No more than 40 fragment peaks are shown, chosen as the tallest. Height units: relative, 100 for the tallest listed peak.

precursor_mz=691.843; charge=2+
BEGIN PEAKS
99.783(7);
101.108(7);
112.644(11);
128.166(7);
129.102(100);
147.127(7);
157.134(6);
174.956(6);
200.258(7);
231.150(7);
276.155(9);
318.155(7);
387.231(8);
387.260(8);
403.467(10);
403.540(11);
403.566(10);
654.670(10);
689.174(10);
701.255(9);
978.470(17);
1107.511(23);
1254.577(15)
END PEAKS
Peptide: KFETDEKQTEK (0.90)
Chemical formula: C59H95N15O23
Calculated monoisotopic mass: 1381.6725 Da
Neutral mass: 1381.671 Da
Order taken from the database: F2-E3, T4-T9, E10-K11
Annotated peaks: 101.108 -> a1; 129.102 -> y1-H2O; 276.155 -> y2; 978.470 -> y8; 1107.511 -> b9; 1254.577 -> y10

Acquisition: The sample is from Schistosoma mansoni. Recorded for this sample: material: esophageal fragment; time: adult, 45 days after mouse infection. Cleavage enzyme: trypsin.